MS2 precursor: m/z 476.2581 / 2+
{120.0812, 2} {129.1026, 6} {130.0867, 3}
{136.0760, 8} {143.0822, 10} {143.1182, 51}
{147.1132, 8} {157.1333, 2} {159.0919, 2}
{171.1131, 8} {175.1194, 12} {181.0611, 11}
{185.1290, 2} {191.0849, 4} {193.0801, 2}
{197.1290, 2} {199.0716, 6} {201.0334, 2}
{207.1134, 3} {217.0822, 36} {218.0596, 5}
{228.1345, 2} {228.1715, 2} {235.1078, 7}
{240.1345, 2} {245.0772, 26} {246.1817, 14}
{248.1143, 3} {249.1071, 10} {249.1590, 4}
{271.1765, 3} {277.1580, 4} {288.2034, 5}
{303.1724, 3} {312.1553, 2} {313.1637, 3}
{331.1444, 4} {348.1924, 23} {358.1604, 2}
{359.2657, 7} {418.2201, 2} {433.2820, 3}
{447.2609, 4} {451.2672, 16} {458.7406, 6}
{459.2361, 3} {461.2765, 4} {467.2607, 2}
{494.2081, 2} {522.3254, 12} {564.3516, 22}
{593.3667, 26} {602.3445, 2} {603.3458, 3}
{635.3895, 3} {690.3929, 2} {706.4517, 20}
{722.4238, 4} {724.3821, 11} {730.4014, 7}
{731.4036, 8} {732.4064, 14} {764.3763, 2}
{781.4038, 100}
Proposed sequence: GIGC[Carbamidomethyl]LYIR
How sure: 99%
Other possibilities: none found
Molecular formula: C42H70N12O11S | Theoretical neutral mass: 950.5008 Da | Cleavages seen: 6 of 7 | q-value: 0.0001
Interpreted peaks:
{120.0812, 2} [unassigned] {129.1026, 6} [unassigned] {130.0867, 3} [unassigned]
{136.0760, 8} [immonium Y] {143.0822, 10} [unassigned] {143.1182, 51} [a2]
{147.1132, 8} [unassigned] {157.1333, 2} [unassigned] {159.0919, 2} [unassigned]
{171.1131, 8} [b2] {175.1194, 12} [y1] {181.0611, 11} [unassigned]
{185.1290, 2} [unassigned] {191.0849, 4} [unassigned] {193.0801, 2} [unassigned]
{197.1290, 2} [unassigned] {199.0716, 6} [unassigned] {201.0334, 2} [unassigned]
{207.1134, 3} [unassigned] {217.0822, 36} [unassigned] {218.0596, 5} [int. GC[Carbamidomethyl]]
{228.1345, 2} [b3] {228.1715, 2} [unassigned] {235.1078, 7} [unassigned]
{240.1345, 2} [unassigned] {245.0772, 26} [unassigned] {246.1817, 14} [unassigned]
{248.1143, 3} [unassigned] {249.1071, 10} [unassigned] {249.1590, 4} [unassigned]
{271.1765, 3} [y2-NH3] {277.1580, 4} [unassigned] {288.2034, 5} [y2]
{303.1724, 3} [unassigned] {312.1553, 2} [unassigned] {313.1637, 3} [unassigned]
{331.1444, 4} [int. IGC[Carbamidomethyl]] {348.1924, 23} [unassigned] {358.1604, 2} [unassigned]
{359.2657, 7} [unassigned] {418.2201, 2} [unassigned] {433.2820, 3} [unassigned]
{447.2609, 4} [unassigned] {451.2672, 16} [y3] {458.7406, 6} [unassigned]
{459.2361, 3} [unassigned] {461.2765, 4} [unassigned] {467.2607, 2} [unassigned]
{494.2081, 2} [int. GC[Carbamidomethyl]LY] {522.3254, 12} [unassigned] {564.3516, 22} [y4]
{593.3667, 26} [unassigned] {602.3445, 2} [unassigned] {603.3458, 3} [unassigned]
{635.3895, 3} [unassigned] {690.3929, 2} [unassigned] {706.4517, 20} [unassigned]
{722.4238, 4} [unassigned] {724.3821, 11} [y5] {730.4014, 7} [unassigned]
{731.4036, 8} [unassigned] {732.4064, 14} [unassigned] {764.3763, 2} [y6-NH3]
{781.4038, 100} [y6]
Probably co-isolated: DEIAYIVK, charge 2, m/z 475.76; its peaks: 147.1132 -> y1; 245.0772 -> b2; 246.1817 -> y2; 358.1604 -> b3; 359.2657 -> y3; 593.3667 -> y5; 706.4517 -> y6

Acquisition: The sample was obtained from Moorella thermoacetica ATCC 39073. Experimental condition: strain: ATCC 39073. The sample was digested using trypsin. The mass spectrometer used was Orbitrap Fusion Lumos, with HCD as the fragmentation method.